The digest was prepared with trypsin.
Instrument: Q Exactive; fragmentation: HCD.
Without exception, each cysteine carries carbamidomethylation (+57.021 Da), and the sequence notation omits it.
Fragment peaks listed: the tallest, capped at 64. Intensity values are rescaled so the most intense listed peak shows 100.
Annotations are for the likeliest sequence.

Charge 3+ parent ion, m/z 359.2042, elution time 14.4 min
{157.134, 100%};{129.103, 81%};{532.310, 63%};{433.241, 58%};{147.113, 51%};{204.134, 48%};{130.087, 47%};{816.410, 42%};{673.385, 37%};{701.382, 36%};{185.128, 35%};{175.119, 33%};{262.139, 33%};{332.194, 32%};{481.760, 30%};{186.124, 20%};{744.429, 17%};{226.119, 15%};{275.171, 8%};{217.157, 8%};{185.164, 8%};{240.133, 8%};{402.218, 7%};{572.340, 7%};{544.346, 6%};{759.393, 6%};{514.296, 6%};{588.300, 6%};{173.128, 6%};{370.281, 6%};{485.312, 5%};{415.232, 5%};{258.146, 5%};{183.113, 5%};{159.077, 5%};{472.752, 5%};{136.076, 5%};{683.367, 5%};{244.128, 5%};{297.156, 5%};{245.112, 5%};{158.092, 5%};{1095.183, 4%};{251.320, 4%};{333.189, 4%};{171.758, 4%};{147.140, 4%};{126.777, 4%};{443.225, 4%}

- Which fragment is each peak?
  129.103 is y1-H2O; 147.113 is y1; 130.087 is y1-NH3; 673.385 is a6; 701.382 is b6; 240.133 is b2-H2O; 572.340 is b5; 544.346 is a5; 485.312 is b4; 258.146 is b2; 683.367 is b6-H2O; 244.128 is y4-NH3^2+

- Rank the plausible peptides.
  KEVKSEVEK, 98%

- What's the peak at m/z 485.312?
  The signal at m/z 485.312 corresponds to b4, namely the first 4 residues (KEVK), charge 1+.

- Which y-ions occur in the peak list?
  y1.

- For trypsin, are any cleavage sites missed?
  The missed-cleavage count is 2, with no cut after K1 and K4.

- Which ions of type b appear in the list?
  b2, b4, b5 and b6.